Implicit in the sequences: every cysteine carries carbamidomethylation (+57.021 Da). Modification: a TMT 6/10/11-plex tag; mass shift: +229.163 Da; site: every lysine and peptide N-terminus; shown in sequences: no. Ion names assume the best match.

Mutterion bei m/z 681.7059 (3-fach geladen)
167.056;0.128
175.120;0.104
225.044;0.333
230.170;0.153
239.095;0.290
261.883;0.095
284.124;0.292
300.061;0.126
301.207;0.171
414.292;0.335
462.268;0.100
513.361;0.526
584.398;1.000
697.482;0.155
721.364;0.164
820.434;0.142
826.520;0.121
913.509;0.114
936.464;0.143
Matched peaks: 175.120 [y1]; 462.268 [y4]; 721.364 [y6]; 820.434 [y7]; 301.207 [b1]; 414.292 [b2]; 513.361 [b3]; 584.398 [b4]; 697.482 [b5]; 826.520 [b6]; 284.124 [internal PAD]; 230.170 [intact tag]
First choice: AIVAIENPADVCVISSR
Posterior probability: 99%
PTMs: only the fixed ones
Elemental formula: C85[13C]4H152N23[15N]O28S
Error: -3.6 ppm
Intensity explained: 73%
Bond coverage: 10 of 16
Taxon: Danio rerio
Observed mass: 2042.096 Da
Order not fixed by the main ion series: N7-D10, C12-V13, I14-S16

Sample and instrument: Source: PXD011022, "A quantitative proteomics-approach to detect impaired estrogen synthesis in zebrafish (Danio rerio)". Organism: Danio rerio. Enzyme used for proteolysis: trypsin. Data acquired on Q Exactive.